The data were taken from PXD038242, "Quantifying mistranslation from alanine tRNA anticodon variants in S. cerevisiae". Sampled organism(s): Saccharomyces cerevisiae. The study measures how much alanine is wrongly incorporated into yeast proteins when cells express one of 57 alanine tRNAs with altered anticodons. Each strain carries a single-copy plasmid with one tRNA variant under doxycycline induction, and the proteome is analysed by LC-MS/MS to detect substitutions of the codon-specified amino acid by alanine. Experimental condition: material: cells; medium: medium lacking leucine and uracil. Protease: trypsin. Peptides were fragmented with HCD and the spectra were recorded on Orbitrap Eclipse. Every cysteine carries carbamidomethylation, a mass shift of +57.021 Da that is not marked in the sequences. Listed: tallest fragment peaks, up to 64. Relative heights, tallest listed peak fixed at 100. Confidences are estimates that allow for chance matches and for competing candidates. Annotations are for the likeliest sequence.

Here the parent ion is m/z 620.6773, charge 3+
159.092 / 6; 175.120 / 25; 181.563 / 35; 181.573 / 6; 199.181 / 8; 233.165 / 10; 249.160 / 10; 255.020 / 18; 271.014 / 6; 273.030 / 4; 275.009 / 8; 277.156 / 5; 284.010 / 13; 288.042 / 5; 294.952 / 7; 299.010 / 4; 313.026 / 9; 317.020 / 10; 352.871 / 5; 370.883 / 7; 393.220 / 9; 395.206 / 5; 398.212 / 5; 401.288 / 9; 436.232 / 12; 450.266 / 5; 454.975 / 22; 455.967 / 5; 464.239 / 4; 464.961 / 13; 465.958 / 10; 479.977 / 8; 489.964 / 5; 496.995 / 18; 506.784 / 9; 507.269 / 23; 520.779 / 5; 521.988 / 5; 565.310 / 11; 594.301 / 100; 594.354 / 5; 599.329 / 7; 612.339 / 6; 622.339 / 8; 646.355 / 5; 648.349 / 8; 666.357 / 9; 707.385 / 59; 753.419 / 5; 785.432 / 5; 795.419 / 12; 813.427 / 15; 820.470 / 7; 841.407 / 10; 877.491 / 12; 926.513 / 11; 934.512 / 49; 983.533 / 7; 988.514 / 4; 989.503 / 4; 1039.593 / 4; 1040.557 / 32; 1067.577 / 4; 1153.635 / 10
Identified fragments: 175.120 (y1+); 436.232 (y3+); 507.269 (y4+); 594.301 (y5+); 707.385 (y6+); 820.470 (y7+); 877.491 (y8+); 934.512 (y9+); 395.206 (b3+); 565.310 (b4+); 666.357 (b5+); 813.427 (b6+); 926.513 (b7+); 983.533 (b8+); 1040.557 (b9+); 520.779 (b9++); 1153.635 (b10+); 795.419 (b6-H2O+); 398.212 (b6-H2O++); 785.432 (a6+)
Rank 1: SK[Acetyl]HK[Acetyl]TFIGGIISAFNR [highly likely, 90%]
Calculated monoisotopic mass: 1859.0054 Da; Mass error: +2.5 ppm; Intensity explained: 53%; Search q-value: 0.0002; Protein: Sec sixty-one protein homolog (SSH1, P38353); Organism: Saccharomyces cerevisiae; Observed mass: 1859.010 Da